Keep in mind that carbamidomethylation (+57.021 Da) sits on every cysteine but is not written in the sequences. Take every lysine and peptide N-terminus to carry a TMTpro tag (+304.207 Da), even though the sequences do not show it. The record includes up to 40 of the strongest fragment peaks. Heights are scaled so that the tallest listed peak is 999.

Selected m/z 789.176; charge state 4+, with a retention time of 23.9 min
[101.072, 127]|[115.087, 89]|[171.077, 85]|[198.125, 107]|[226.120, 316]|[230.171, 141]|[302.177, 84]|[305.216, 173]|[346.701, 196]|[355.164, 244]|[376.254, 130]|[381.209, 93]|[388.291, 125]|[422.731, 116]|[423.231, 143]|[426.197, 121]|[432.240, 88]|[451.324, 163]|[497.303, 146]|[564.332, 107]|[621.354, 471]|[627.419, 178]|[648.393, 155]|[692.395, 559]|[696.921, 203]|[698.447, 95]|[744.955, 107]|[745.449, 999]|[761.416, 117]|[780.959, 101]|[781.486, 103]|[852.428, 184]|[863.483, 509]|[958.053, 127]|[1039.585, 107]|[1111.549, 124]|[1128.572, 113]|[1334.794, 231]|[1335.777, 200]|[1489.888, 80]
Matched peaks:
451.324 y1
863.483 y5
432.240 y5²⁺
648.393 y6²⁺
696.921 y7²⁺
1489.888 y8
745.449 y8²⁺
497.303 y8³⁺
780.959 y9²⁺
958.053 y12²⁺
376.254 b1
564.332 b3
621.354 b4
692.395 b5
852.428 b6
1111.549 b9
423.231 y5-H2O²⁺
198.125 int(QP-CO)
226.120 int(QP)
355.164 int(PQE)
426.197 int(PQEA)
627.419 int(PPK)
101.072 Imm-Q
305.216 cleaved tag
Best hit: ATSGACTASQPQEAPPKPAEDK
Conf.: high
Chemical formula: C116[13C]21H224N30[15N]6O45S
Matched intensity: 74%
Cleavages seen: 13 of 21
Species: Mus musculus
Observed mass: 3152.675 Da
Order not fixed by the main ion series: T2-S3, T7-S9, P11-E13, P18-D21

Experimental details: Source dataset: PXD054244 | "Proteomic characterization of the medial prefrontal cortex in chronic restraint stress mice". Sample species: Mus musculus. Conditions of this sample: material: medial prefrontal cortex. The peptides come from proteins digested with trypsin. Source instrument: Orbitrap Fusion Lumos.